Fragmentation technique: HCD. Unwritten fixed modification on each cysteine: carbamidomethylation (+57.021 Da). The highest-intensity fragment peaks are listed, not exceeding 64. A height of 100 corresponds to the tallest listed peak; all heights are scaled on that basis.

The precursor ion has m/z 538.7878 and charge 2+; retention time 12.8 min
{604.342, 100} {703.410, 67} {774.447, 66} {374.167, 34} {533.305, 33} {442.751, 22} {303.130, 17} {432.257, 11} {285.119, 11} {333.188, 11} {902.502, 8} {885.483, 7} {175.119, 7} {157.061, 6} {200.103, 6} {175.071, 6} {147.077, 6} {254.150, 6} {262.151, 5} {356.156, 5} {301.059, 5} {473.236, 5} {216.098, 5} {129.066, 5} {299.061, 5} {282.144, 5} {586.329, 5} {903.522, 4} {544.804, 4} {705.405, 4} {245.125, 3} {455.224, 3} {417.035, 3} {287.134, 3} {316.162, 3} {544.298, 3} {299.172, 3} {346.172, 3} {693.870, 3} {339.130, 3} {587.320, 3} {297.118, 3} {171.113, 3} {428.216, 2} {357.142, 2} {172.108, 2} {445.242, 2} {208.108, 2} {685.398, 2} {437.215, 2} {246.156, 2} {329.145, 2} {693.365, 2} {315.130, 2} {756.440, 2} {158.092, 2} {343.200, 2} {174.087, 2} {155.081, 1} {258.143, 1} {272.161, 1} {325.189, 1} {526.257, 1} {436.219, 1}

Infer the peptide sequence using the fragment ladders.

At charge 2+, a precursor m/z of 538.7878 gives a neutral mass of 1075.561 Da.

y series from the C-terminal end, starting value H2O + H+ (19.018):
y1 175.119: +156.101 = R
y2 262.151: +87.032 = S
y3 333.188: +71.037 = A
y4 432.257: +99.069 = V
y5 533.305: +101.048 = T
y6 604.342: +71.037 = A
y7 703.410: +99.068 = V
y8 774.447: +71.037 = A
y9 902.502: +128.055 = Q
Delta mass, final y ion to intact peptide (MH+): 174.07 = a mass that would fit S + S

The b-ion series, read from the N-terminus, with a start of 1.007 (one proton):
b2 175.071: +174.064 = a mass that would fit S + S
b3 303.130: +128.059 = Q
b4 374.167: +71.037 = A
b5 473.236: +99.069 = V

That gives [174.064]QAVATVASR; these steps do not settle the rest.

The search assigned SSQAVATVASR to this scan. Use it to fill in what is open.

The gap of 174.064 is SS, calculated 174.064.
Calculated mass 1075.562 Da; observed 1075.561 Da.

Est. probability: 0.99
Marked peaks: 147.077 a2, 157.061 b2-H2O, 158.092 y1-NH3, 171.113 int. AV, 172.108 int. QA-CO, 175.071 b2, 175.119 y1, 200.103 int. QA, 216.098 int. SQ, 245.125 y2-NH3, 254.150 int. VAT-H2O, 258.143 int. VAS, 262.151 y2, 272.161 int. VAT, 285.119 b3-H2O, 287.134 int. SQA, 299.172 int. QAV, 303.130 b3, 316.162 y3-NH3, 333.188 y3, 343.200 y7-H2O++, 346.172 a4, 356.156 b4-H2O, 357.142 b4-NH3, 374.167 b4, 432.257 y4, 442.751 y9-H2O++, 445.242 a5, 455.224 b5-H2O, 473.236 b5, 526.257 b6-H2O, 533.305 y5, 586.329 y6-H2O, 587.320 y6-NH3, 604.342 y6, 685.398 y7-H2O, 703.410 y7, 756.440 y8-H2O, 774.447 y8, 885.483 y9-NH3, 902.502 y9